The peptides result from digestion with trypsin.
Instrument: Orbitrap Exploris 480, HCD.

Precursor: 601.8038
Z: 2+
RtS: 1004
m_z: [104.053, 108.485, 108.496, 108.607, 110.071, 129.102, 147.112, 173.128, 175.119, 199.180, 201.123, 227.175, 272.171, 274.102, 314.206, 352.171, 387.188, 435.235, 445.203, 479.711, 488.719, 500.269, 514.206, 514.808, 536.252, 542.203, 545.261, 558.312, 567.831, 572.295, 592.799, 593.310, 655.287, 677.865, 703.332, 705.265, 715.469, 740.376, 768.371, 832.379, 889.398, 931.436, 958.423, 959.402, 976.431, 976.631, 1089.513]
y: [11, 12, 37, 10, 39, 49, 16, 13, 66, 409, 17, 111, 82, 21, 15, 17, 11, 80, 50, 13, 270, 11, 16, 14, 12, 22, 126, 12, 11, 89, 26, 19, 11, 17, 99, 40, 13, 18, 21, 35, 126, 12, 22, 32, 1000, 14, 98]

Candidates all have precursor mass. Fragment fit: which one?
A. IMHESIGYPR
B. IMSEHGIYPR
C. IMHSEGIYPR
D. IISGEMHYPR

D = IISGEMHYPR.

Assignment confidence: 0.99
Annotated peaks:
y1: 175.119
y2: 272.171
y3: 435.235
y4: 572.295
y5: 703.332
y5^2+: 352.171
y6: 832.379
y7: 889.398
y7^2+: 445.203
y8: 976.431
y8^2+: 488.719
y9: 1089.513
y9^2+: 545.261
b2: 227.175
b3: 314.206
b5: 500.269
b7: 768.371
b8: 931.436
y8-H2O: 958.423
y8-NH3: 959.402
y8-H2O^2+: 479.711
y9-H2O^2+: 536.252
a2: 199.180
a7: 740.376
precursor-H2O^2+: 592.799
int IS-CO: 173.128
int IS: 201.123
int SGE: 274.102
int ISGE: 387.188
imm(M): 104.053
imm(H): 110.071